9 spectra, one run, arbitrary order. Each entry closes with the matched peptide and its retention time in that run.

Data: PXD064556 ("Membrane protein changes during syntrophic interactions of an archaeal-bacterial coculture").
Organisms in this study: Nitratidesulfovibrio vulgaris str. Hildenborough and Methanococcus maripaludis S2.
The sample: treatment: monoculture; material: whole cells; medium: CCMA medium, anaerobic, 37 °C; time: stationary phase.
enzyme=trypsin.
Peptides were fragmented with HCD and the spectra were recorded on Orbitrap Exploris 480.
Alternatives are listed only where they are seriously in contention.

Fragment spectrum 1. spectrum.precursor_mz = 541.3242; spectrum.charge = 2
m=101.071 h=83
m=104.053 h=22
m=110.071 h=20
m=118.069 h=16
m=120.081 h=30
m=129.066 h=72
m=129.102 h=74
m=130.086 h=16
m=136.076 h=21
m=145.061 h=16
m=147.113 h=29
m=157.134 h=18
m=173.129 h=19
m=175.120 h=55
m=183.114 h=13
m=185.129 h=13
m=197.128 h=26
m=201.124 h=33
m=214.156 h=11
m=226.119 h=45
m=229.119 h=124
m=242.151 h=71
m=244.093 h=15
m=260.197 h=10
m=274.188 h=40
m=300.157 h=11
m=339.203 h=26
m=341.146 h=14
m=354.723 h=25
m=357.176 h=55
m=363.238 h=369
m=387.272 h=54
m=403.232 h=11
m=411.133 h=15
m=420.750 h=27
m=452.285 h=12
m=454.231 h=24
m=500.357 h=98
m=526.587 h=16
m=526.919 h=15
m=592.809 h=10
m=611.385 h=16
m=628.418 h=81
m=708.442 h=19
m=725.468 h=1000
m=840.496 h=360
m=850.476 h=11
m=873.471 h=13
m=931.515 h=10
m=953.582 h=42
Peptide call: GAIDPQLIVR
Assignment confidence: 0.99
What each peak is: y6+ = 725.468, y6++ = 363.238, y7+ = 840.496, int. ID = 229.119, y4+ = 500.357, a2+ = 101.071, y5+ = 628.418, b2+ = 129.066, b3+ = 242.151, y1+ = 175.120, b4+ = 357.176, y3+ = 387.272, int. PQ = 226.119, y8+ = 953.582, y2+ = 274.188, int. ID-CO = 201.124, y7++ = 420.750, int. PQL = 339.203, y6-NH3++ = 354.723, b5+ = 454.231, y6-NH3+ = 708.442, int. AI-CO = 157.134, y5-NH3+ = 611.385, int. DPQ = 341.146, int. AI = 185.129, int. PQLI = 452.285, int. AID = 300.157, a3+ = 214.156
RT: 27.0 min

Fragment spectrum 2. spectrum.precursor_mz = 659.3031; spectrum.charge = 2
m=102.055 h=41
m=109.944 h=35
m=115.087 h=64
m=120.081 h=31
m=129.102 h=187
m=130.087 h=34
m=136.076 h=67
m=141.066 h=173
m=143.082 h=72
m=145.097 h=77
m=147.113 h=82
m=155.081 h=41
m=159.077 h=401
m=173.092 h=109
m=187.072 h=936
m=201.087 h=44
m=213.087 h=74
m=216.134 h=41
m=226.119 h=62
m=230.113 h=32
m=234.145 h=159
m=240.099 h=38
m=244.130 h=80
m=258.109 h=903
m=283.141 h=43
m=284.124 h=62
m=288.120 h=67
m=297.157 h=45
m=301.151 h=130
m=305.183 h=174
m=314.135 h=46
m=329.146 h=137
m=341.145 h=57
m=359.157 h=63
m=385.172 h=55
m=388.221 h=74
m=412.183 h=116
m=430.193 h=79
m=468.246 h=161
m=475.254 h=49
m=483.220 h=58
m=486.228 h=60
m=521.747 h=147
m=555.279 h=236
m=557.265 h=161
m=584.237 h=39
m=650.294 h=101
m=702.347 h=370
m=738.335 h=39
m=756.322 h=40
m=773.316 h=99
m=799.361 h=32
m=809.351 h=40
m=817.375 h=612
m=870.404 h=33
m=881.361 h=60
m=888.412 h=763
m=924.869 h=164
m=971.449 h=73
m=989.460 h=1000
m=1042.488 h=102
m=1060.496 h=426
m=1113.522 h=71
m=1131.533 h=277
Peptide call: GEAATADFSYASK
Assignment confidence: 0.99
What each peak is: y9+ = 989.460, b2+ = 187.072, b3+ = 258.109, y8+ = 888.412, y7+ = 817.375, y10+ = 1060.496, a2+ = 159.077, y6+ = 702.347, y11+ = 1131.533, y5+ = 555.279, y1-H2O+ = 129.102, y3+ = 305.183, y11-H2O++ = 557.265, y4+ = 468.246, y2+ = 234.145, y10-H2O++ = 521.747, b4+ = 329.146, a4+ = 301.151, b5-H2O+ = 412.183, int. AT = 173.092, y10-H2O+ = 1042.488, precursor-H2O++ = 650.294, y1+ = 147.113, int. AAT = 244.130, b5+ = 430.193, int. AT-CO = 145.097, y9-H2O+ = 971.449, int. AA = 143.082, y11-H2O+ = 1113.522, int. TAD = 288.120, Imm-Y = 136.076, int. AA-CO = 115.087, int. ATAD = 359.157, int. AAT-H2O = 226.119, y9-H2O++ = 486.228, b6-H2O+ = 483.220, int. EA = 201.087, y2-H2O+ = 216.134, int. AT-H2O = 155.081, Imm-E = 102.055, b3-H2O+ = 240.099, y1-NH3+ = 130.087, y8-H2O+ = 870.404, y7-H2O+ = 799.361, a3+ = 230.113, Imm-F = 120.081
RT: 18.6 min

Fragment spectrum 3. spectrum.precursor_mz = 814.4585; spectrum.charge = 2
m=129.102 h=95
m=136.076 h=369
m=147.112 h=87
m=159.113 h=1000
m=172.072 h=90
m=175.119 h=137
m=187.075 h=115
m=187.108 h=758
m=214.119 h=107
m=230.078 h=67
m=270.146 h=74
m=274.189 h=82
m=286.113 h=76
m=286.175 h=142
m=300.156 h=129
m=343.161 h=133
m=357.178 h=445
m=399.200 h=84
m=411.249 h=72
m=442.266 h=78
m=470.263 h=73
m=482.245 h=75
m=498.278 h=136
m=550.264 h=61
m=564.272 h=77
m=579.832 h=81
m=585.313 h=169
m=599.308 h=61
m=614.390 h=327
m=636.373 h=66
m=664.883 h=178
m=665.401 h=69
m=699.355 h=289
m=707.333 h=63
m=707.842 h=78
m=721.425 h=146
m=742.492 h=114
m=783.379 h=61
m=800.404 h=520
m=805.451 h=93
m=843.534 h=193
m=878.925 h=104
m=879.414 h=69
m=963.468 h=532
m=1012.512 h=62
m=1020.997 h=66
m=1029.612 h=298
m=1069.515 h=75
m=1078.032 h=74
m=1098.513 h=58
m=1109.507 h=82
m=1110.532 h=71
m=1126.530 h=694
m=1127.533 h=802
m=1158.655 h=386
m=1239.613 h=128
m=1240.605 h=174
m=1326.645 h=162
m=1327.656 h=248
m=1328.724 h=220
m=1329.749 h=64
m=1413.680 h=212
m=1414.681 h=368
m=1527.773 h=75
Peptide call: DALGIEWTKPVGTIK
Assignment confidence: 0.99
What each peak is: b4+ = 357.178, y10+ = 1158.655, y6+ = 614.390, y9+ = 1029.612, y8+ = 843.534, y12++ = 664.883, y13++ = 721.425, b3+ = 300.156, y1-H2O+ = 129.102, precursor-H2O++ = 805.451, y1+ = 147.112, y10++ = 579.832, a5+ = 442.266, b5+ = 470.263, y11++ = 636.373, b6+ = 599.308
RT: 30.2 min

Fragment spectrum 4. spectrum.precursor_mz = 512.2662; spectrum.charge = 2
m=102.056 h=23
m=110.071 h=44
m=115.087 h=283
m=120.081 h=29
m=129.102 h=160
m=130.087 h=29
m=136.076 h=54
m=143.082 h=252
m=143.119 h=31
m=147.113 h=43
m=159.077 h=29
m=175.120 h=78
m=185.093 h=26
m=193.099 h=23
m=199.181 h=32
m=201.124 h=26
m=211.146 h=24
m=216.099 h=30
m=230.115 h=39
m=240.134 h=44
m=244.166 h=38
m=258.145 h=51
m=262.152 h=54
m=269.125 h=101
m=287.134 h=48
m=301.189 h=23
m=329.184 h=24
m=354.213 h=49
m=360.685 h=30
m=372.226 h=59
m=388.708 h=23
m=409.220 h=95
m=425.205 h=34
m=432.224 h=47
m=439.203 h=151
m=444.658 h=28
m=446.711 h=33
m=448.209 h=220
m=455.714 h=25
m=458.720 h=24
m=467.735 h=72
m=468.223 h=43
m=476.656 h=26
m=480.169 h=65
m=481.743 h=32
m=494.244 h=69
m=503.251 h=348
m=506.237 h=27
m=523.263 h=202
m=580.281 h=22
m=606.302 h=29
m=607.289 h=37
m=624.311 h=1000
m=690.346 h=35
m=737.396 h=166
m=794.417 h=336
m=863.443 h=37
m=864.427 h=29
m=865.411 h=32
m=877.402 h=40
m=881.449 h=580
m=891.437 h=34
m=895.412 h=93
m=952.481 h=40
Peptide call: AASGITNFSR
Assignment confidence: 0.99
What each peak is: y5+ = 624.311, y8+ = 881.449, y7+ = 794.417, a2+ = 115.087, b2+ = 143.082, y4+ = 523.263, y6+ = 737.396, b4-H2O+ = 269.125, y3+ = 409.220, y1+ = 175.120, y2+ = 262.152, int. SGI = 258.145, b4+ = 287.134, y8-H2O++ = 432.224, int. SGI-H2O = 240.134, y9+ = 952.481, b3+ = 230.115, y5-NH3+ = 607.289, y8-H2O+ = 863.443, y6-NH3++ = 360.685, int. TN = 216.099, int. AS = 159.077, y5-H2O+ = 606.302, y8-NH3+ = 864.427, Imm-F = 120.081, y4-NH3+ = 506.237, int. ITN = 329.184, y7-H2O++ = 388.708
RT: 16.6 min

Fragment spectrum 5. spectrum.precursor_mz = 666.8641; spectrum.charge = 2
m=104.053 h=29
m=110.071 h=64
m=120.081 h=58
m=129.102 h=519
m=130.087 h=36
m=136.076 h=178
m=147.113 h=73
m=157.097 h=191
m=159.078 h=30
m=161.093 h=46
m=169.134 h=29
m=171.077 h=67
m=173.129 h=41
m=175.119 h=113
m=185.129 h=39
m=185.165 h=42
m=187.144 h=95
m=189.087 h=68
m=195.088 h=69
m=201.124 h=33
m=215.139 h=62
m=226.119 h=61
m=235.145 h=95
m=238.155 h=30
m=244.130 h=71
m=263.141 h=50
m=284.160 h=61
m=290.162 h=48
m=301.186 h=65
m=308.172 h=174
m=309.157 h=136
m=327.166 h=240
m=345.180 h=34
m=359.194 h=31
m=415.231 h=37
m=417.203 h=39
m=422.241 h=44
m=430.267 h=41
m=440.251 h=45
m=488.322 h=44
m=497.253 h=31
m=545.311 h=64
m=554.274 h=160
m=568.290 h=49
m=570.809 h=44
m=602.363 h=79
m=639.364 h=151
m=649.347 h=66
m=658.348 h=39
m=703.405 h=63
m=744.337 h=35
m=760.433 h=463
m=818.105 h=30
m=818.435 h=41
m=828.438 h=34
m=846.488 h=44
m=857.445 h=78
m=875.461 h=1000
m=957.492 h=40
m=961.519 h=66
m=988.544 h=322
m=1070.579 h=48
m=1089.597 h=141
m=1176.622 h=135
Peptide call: GVSTIDGTNTLVR
Assignment confidence: 0.99
What each peak is: y8+ = 875.461, a2+ = 129.102, y7+ = 760.433, y9+ = 988.544, b4-H2O+ = 327.166, b2+ = 157.097, y10+ = 1089.597, y11+ = 1176.622, y1+ = 175.119, int. TI-CO = 187.144, y5+ = 602.363, y8-H2O+ = 857.445, b3+ = 244.130, int. ST = 189.087, int. ST-H2O = 171.077, y6+ = 703.405, int. TI = 215.139, b3-H2O+ = 226.119, int. ST-CO = 161.093, b5-H2O+ = 440.251, y4+ = 488.322, precursor-NH3++ = 658.348, b4+ = 345.180, int. GT = 159.078
RT: 21.1 min

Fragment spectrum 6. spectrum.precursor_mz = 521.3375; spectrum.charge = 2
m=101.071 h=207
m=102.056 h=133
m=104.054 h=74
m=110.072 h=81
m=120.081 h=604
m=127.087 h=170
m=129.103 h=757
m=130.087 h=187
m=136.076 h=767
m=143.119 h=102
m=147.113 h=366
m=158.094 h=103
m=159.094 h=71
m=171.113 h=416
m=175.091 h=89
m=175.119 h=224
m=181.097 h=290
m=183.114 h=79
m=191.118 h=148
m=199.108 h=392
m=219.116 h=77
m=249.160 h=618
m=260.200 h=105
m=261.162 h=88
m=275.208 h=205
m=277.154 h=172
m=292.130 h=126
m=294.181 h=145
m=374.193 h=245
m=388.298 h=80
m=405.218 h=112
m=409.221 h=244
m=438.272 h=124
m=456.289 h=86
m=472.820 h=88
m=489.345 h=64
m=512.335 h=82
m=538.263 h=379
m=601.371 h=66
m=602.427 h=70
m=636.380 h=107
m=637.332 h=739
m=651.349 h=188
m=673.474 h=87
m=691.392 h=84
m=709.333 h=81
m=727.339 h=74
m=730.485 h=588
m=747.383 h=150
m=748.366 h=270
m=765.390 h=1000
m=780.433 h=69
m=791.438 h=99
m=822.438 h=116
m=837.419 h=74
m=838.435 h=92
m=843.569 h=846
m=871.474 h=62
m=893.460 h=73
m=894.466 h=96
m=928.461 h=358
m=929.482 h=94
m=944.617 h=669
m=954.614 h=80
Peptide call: PTLGALTIKK
Assignment confidence: 0.99
What each peak is: y8+ = 843.569, y1-H2O+ = 129.103, y9+ = 944.617, y7+ = 730.485, a2+ = 171.113, b2+ = 199.108, y1+ = 147.113, b2-H2O+ = 181.097, y2+ = 275.208, y1-NH3+ = 130.087, b3-H2O+ = 294.181, b7-H2O+ = 636.380, precursor-H2O++ = 512.335, y3+ = 388.298, y5+ = 602.427, y4+ = 489.345
RT: 19.3 min

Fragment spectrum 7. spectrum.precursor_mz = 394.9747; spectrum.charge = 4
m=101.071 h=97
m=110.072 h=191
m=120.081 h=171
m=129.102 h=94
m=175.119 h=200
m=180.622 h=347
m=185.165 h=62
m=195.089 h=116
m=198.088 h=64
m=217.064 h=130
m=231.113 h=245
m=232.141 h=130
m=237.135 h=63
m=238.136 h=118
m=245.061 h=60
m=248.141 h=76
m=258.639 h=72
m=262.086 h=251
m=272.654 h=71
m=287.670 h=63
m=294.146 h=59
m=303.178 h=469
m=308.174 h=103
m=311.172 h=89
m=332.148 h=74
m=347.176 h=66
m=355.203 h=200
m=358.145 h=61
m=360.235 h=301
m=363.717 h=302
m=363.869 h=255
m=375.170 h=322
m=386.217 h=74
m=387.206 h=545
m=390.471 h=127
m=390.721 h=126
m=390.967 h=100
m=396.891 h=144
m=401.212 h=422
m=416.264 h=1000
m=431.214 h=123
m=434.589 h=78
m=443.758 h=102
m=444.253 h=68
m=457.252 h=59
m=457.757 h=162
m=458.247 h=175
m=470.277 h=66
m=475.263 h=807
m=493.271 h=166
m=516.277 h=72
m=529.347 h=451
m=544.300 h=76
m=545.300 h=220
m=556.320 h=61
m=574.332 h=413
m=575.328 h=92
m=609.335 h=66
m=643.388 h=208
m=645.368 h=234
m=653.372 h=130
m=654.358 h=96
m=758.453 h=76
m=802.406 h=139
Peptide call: QFIVHGHIAVN(+0.98)GKR
Assignment confidence: 0.99
What each peak is: y4+ = 475.263, b7-H2O++ = 401.212, y5+ = 574.332, y3++ = 180.622, y3+ = 360.235, y10+++ = 363.869, y6+ = 645.368, y10++ = 545.300, y1+ = 175.119, Imm-H = 110.072, b8-NH3++ = 458.247, Imm-F = 120.081, b9-H2O++ = 493.271, b8-H2O++ = 457.757, y11+++ = 396.891, b7-NH3+ = 802.406, precursor-H2O++++ = 390.471, precursor-NH3++++ = 390.721, int. VHGH = 431.214, y4++ = 238.136, int. HG = 195.089, int. GHI = 308.174, a1+ = 101.071, y12+++ = 434.589, a2+ = 248.141, y7+ = 758.453, int. HGH = 332.148, b4-H2O+ = 470.277, int. VH = 237.135, y5++ = 287.670, y4-H2O+ = 457.252
RT: 14.2 min

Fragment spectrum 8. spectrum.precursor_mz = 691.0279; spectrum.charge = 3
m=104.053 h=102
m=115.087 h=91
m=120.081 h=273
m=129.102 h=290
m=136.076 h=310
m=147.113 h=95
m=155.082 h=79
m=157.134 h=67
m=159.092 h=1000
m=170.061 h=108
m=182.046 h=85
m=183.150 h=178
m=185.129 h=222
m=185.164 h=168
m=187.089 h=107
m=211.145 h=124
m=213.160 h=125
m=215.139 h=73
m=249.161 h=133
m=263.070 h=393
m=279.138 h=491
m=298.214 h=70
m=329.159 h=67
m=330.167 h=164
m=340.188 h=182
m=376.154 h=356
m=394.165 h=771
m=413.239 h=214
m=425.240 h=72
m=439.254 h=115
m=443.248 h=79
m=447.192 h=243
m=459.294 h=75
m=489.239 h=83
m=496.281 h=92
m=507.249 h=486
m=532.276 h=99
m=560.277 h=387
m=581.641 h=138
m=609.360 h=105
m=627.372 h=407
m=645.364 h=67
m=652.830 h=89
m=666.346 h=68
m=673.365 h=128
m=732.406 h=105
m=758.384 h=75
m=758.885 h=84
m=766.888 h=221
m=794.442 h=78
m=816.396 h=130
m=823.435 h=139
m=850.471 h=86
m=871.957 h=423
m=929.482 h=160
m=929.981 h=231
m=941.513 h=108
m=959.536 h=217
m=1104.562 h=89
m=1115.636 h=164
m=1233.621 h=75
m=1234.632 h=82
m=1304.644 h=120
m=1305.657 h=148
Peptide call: AAWPLEVAEYFKIDQYK
Assignment confidence: 0.99
What each peak is: Imm-W = 159.092, y14++ = 871.957, Imm-Y = 136.076, y1-H2O+ = 129.102, Imm-F = 120.081, y12++ = 766.888, int. LEVA = 413.239, int. PLE = 340.188, y10+ iso1 = 1305.657, y13++ = 823.435, y14+++ = 581.641, y10+ = 1304.644, int. PLEV = 439.254, y7+ = 941.513, y1+ = 147.113, a2+ = 115.087, y10++ = 652.830, y8+ = 1104.562, y12-NH3++ iso1 = 758.885, y9+ iso1 = 1234.632, y6+ = 794.442, y12-NH3++ = 758.384, y9+ = 1233.621, y5+ = 666.346, b3+ = 329.159
RT: 45.0 min

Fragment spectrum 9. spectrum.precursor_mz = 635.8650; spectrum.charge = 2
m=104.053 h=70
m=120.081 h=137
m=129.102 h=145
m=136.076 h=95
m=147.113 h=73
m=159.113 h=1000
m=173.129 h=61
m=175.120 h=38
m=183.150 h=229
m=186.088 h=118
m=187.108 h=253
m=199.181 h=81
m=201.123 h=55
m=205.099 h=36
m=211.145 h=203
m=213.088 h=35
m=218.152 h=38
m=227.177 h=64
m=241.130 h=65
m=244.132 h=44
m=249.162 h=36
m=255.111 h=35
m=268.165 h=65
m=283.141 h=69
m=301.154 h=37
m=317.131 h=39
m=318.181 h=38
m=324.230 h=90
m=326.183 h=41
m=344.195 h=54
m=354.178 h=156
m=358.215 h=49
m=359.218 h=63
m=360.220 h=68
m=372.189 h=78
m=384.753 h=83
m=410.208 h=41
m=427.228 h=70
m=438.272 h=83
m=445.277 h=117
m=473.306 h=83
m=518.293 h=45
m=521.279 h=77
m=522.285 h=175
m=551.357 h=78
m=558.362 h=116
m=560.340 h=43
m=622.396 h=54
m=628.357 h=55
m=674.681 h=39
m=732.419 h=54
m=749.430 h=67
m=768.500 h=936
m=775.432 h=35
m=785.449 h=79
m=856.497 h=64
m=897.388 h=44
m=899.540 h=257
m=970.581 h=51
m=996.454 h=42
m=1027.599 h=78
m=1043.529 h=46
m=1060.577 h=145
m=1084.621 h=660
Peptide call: SVGGAMPIINLAK
Assignment confidence: 0.99
What each peak is: a2+ = 159.113, y7+ = 768.500, y11+ = 1084.621, y8+ = 899.540, b2+ = 187.108, int. PI-CO = 183.150, int. PI = 211.145, b5-H2O+ = 354.178, y1-H2O+ = 129.102, int. GGA = 186.088, y4+ = 445.277, y5+ = 558.362, int. PII = 324.230, y7++ = 384.753, int. PIIN = 438.272, int. II-CO = 199.181, int. PIINL = 551.357, b5+ = 372.189, y10+ = 1027.599, y1+ = 147.113, Imm-M = 104.053, b4-H2O+ = 283.141, int. II = 227.177, y2-NH3+ = 201.123, a5+ = 344.195, int. PIINLA = 622.396, y9+ = 970.581, b3+ = 244.132, int. GGAM = 317.131, y2+ = 218.152, b4+ = 301.154
RT: 31.4 min